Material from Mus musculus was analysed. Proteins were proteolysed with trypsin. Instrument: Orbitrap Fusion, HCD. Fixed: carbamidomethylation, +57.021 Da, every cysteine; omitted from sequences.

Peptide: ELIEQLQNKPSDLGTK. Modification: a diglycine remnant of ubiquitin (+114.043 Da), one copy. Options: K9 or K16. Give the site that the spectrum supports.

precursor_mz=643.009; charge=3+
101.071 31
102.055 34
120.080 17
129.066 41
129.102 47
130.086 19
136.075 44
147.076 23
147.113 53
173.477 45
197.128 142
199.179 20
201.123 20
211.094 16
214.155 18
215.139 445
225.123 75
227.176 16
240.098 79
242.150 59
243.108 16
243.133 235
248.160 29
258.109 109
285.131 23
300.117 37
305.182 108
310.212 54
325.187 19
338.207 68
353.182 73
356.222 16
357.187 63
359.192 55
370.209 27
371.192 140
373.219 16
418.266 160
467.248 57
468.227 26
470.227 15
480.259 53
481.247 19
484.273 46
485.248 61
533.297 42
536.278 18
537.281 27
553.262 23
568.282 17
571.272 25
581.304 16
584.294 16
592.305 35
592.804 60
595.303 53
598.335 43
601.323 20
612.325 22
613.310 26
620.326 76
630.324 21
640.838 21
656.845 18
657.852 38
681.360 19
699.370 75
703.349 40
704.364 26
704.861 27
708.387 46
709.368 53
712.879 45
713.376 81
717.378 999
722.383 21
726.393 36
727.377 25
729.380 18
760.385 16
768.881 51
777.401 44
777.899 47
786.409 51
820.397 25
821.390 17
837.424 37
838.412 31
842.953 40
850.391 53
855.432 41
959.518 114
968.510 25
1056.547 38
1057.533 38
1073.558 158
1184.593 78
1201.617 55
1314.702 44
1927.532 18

K9 bears the modification, and the peptide is ELIEQLQNK[+114.0429]PSDLGTK. y3 at 305.182, y4 at 418.266 and y7 at 717.378 can be matched with the modification on K9, but not with it on K16.

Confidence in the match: 99%
Identified fragments: y1 147.113 | y2 248.160 | y3 305.182 | y4 418.266 | y5 533.297 | y6 620.326 | y7 717.378 | y7++ 359.192 | y8 959.518 | y8++ 480.259 | y9 1073.558 | y9++ 537.281 | y10 1201.617 | y10++ 601.323 | y11 1314.702 | y11++ 657.852 | y13++ 786.409 | y14++ 842.953 | b2 243.133 | b3 356.222 | b5 613.310 | b6 726.393 | b8 968.510 | y1-H2O 129.102 | y1-NH3 130.086 | y4-NH3++ 201.123 | y7-H2O 699.370 | y9-NH3 1056.547 | y10-NH3 1184.593 | y10-H2O++ 592.305 | y10-NH3++ 592.804 | y12-H2O++ 712.879 | y12-NH3++ 713.376 | y13-H2O++ 777.401 | y13-NH3++ 777.899 | b2-H2O 225.123 | b3-H2O 338.207 | b4-H2O 467.248 | b5-H2O 595.303 | b6-H2O 708.387 | b6-NH3 709.368 | b7-NH3 837.424 | a1 102.055 | a2 215.139 | int LI-CO 199.179 | int QL-CO 214.155 | int LI 227.176 | int EQ-H2O 240.098 | int QL 242.150 | int QN 243.108 | int EQ 258.109 | int PSD 300.117 | int IEQ-H2O 353.182 | int NK[+114.0429] 357.187 | int QLQ 370.209 | int IEQ 371.192 | int PSDLG 470.227 | int LIEQ 484.273 | int QNK[+114.0429] 485.248 | int PSDLGT 571.272 | int LQNK[+114.0429] 598.335 | imm. Q 101.071